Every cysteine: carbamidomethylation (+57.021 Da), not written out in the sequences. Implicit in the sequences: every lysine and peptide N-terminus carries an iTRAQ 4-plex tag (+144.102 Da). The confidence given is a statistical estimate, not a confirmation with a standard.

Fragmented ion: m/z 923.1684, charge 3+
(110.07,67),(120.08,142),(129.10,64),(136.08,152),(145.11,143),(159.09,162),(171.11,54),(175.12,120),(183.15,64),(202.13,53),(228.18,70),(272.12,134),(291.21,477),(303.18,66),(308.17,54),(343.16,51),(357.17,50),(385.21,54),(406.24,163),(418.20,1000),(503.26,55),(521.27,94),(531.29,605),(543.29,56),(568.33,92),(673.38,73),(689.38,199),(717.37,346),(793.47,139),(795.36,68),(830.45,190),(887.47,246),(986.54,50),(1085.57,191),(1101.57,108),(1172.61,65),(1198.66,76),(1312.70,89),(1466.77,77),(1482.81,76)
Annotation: y1 +K (291.21), y2 +D (406.24), y3 +D (521.27), y4 +K (793.47), y6 +YE (1085.57), y6 2+ (543.29), y7 +I (1198.66), y8 +N (1312.70), y10 +GL (1482.81), b1 +G (202.13), b2 +T (303.18), b3 +D (418.20), b4 +L (531.29), b5 +W (717.37), b6 +L (830.45), b7 +G (887.47), b8 +V (986.54), b9 +D (1101.57), b10 +A (1172.61), y3-H2O (503.26), a5 (689.38), int LG (171.11), int GVD (272.12), int GVDA (343.16), int DALG (357.17), int LGVD (385.21), imm. Y (136.08), imm. W (159.09), whole tag (145.11)
Potential peptides:
1. GTDLWLGVDALGLNIYEKDDK (firm)
Mass error: +1.0 ppm
Explained intensity: 85%
Bonds covered: 18 of 20
Protein: Ezrin (Ezr, P26040)
Neutral mass: 2766.483 Da

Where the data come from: Source organism: Mus musculus. Sample details: material: sperm; itraq mix: Cmtm4 knockout and wild type. Enzyme: trypsin. The experiment used Q Exactive as its mass spectrometer.